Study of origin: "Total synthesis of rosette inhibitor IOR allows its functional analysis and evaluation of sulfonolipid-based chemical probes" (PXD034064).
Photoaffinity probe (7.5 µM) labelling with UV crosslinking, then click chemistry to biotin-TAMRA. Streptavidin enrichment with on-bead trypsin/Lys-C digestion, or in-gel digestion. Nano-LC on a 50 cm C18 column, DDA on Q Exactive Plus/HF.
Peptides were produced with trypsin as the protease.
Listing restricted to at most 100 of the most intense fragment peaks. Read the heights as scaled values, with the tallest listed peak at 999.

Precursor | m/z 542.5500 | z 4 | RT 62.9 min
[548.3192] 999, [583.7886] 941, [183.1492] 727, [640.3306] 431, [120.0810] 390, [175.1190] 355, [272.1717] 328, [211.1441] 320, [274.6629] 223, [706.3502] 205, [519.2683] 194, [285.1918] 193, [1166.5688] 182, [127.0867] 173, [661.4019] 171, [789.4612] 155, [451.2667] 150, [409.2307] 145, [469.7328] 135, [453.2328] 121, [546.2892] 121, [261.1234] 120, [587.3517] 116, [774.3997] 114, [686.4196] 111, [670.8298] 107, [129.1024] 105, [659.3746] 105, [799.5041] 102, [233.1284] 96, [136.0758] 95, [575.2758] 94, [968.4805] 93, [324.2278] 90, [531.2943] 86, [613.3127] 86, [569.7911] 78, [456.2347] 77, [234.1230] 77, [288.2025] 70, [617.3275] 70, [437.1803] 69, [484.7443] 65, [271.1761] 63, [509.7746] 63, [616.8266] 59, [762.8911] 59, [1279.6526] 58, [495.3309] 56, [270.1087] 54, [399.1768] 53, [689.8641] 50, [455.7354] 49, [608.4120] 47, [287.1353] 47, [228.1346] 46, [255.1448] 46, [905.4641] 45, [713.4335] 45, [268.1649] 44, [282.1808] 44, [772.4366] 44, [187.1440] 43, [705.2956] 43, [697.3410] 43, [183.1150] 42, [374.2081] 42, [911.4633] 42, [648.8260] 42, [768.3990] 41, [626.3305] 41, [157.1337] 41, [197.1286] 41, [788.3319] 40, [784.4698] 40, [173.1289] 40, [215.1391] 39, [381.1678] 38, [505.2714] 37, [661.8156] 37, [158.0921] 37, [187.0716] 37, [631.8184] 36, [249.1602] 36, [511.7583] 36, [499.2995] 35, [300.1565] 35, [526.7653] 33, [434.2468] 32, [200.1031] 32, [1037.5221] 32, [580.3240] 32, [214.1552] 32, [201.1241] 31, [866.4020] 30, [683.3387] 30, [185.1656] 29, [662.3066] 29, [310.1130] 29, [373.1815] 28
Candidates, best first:
* NFHQRPSAVELVQLPYIR, near certain
Mods: none; Elemental formula: C99H155N29O26; Precursor mass error: +0.5 ppm; Cleavages seen: 12 of 17; Protein's organism: Salpingoeca rosetta; Neutral mass: 2166.171 Da
Annotation: 175.12 y1, 288.20 y2, 451.27 y3, 548.32 y4, 274.66 y4(2+), 661.40 y5, 789.46 y6, 399.18 b3, 683.34 b5, 469.73 b8(2+), 1037.52 b9, 519.27 b9(2+), 1166.57 b10, 583.79 b10(2+), 1279.65 b11, 640.33 b11(2+), 689.86 b12(2+), 158.09 y1-NH3, 271.18 y2-NH3, 531.29 y4-NH3, 772.44 y6-NH3, 381.17 b3-H2O, 575.28 b10-NH3(2+), 631.82 b11-NH3(2+), 234.12 a2, 183.15 internal-LP-CO, 211.14 internal-LP, 228.13 internal-VQ, 233.13 internal-PY-CO, 261.12 internal-PY, 300.16 internal-AVE, 374.21 internal-LPY, 120.08 immonium F, 136.08 immonium Y